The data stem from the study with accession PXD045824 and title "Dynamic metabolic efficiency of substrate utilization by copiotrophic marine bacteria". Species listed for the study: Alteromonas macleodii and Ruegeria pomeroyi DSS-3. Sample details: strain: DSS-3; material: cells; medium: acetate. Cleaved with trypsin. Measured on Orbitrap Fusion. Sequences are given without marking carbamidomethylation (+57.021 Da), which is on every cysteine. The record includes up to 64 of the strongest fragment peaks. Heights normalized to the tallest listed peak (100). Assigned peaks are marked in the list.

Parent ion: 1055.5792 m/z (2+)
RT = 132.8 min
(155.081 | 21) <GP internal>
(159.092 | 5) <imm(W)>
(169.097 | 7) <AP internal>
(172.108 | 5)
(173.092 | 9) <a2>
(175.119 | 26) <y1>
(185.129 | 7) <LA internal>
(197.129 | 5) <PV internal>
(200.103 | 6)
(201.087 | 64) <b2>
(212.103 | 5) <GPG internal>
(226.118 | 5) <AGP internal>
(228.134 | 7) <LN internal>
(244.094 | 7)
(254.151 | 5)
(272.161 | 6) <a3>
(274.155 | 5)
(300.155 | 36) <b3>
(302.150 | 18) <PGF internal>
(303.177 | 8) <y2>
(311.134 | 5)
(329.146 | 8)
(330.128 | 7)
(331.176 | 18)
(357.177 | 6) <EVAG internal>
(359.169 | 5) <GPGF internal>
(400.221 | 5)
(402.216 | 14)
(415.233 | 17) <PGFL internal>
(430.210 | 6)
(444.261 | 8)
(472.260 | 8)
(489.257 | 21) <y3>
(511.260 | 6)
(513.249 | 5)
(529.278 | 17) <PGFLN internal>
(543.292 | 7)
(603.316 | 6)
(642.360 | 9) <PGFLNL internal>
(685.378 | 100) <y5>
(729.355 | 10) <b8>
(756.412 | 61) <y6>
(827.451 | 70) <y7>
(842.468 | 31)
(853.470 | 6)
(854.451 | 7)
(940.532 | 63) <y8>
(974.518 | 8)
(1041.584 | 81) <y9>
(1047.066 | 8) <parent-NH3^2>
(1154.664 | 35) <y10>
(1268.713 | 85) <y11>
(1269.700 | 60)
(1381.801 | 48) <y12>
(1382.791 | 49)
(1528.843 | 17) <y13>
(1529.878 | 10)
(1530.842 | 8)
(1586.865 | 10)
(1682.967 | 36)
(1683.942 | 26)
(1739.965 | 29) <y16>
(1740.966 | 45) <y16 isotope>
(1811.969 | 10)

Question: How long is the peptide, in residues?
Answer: 20 residues.

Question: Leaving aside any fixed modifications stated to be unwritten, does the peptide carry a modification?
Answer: No reportable modification.

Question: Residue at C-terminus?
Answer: Arginine, i.e. R.

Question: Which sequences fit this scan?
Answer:
1. AEVAGPGFLNLTLAAPVWQR, probability 99%

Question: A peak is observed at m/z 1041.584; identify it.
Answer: Assignment for m/z 1041.584: y9, i.e. the last 9 residues (TLAAPVWQR), charge 1+.

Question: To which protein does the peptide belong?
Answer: Arginine--tRNA ligase (argS, Q5LQI6, Ruegeria pomeroyi), residues 82 to 101.